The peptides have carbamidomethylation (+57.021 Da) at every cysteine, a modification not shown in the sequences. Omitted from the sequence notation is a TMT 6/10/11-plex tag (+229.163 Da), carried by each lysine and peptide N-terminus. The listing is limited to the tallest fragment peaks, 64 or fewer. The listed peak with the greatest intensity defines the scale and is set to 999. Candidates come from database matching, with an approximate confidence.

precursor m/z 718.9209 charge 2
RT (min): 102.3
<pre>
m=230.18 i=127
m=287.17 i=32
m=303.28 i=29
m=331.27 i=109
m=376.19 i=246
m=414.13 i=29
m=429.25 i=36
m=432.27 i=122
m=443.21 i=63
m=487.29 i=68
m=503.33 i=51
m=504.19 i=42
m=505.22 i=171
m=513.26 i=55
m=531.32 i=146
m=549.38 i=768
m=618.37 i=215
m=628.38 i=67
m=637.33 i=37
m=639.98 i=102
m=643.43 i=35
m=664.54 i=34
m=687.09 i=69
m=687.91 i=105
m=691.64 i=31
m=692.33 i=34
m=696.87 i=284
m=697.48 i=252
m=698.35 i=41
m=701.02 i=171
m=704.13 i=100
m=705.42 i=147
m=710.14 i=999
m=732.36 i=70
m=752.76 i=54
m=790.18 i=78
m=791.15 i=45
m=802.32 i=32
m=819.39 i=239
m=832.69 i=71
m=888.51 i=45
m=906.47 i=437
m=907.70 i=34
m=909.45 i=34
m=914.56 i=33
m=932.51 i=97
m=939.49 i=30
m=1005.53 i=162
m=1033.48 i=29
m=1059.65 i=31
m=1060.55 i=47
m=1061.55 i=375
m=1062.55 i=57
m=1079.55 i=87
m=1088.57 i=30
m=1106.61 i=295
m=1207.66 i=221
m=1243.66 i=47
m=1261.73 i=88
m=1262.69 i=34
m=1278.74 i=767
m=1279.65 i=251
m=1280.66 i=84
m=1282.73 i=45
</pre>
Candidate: TTVSNSLEK
P(correct): 0.99
Monoisotopic mass: 1435.8288 Da | Mass error: -1.1 ppm | Share of listed intensity explained: 47% | Bonds covered: 6 of 8 | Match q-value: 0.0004 | Measured neutral mass: 1435.827 Da | Stretches of unproven order: S4-N5, S6-L7
Ion assignments:
<pre>
m=230.18 i=127 ?
m=287.17 i=32 ?
m=303.28 i=29 a1
m=331.27 i=109 b1
m=376.19 i=246 y1
m=414.13 i=29 ?
m=429.25 i=36 ?
m=432.27 i=122 b2
m=443.21 i=63 ?
m=487.29 i=68 y2-H2O
m=503.33 i=51 ?
m=504.19 i=42 ?
m=505.22 i=171 y2
m=513.26 i=55 b3-H2O
m=531.32 i=146 b3
m=549.38 i=768 ?
m=618.37 i=215 y3 or b4
m=628.38 i=67 ?
m=637.33 i=37 ?
m=639.98 i=102 ?
m=643.43 i=35 ?
m=664.54 i=34 ?
m=687.09 i=69 ?
m=687.91 i=105 ?
m=691.64 i=31 ?
m=692.33 i=34 ?
m=696.87 i=284 ?
m=697.48 i=252 ?
m=698.35 i=41 ?
m=701.02 i=171 ?
m=704.13 i=100 ?
m=705.42 i=147 y4
m=710.14 i=999 prec-H2O(2+)
m=732.36 i=70 b5
m=752.76 i=54 ?
m=790.18 i=78 ?
m=791.15 i=45 ?
m=802.32 i=32 ?
m=819.39 i=239 b6 or y5
m=832.69 i=71 ?
m=888.51 i=45 y6-H2O
m=906.47 i=437 y6
m=907.70 i=34 ?
m=909.45 i=34 ?
m=914.56 i=33 b7-H2O
m=932.51 i=97 b7
m=939.49 i=30 ?
m=1005.53 i=162 y7
m=1033.48 i=29 ?
m=1059.65 i=31 ?
m=1060.55 i=47 ?
m=1061.55 i=375 b8
m=1062.55 i=57 b8 M+1
m=1079.55 i=87 ?
m=1088.57 i=30 y8-H2O
m=1106.61 i=295 y8
m=1207.66 i=221 ?
m=1243.66 i=47 ?
m=1261.73 i=88 ?
m=1262.69 i=34 ?
m=1278.74 i=767 ?
m=1279.65 i=251 ?
m=1280.66 i=84 ?
m=1282.73 i=45 ?
</pre>

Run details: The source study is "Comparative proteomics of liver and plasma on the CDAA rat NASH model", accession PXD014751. Taxon: Rattus norvegicus. Sample conditions: strain: Han Wistar (RjHan:WI); time: 12 weeks on diet; diet: CDAA and CSAA animals mixed in one TMT plex. Proteins were cut into peptides with trypsin. Mass spectrometer Orbitrap Fusion Lumos, fragmentation CID. Low-resolution MS/MS; allow 0.5 m/z on fragment masses.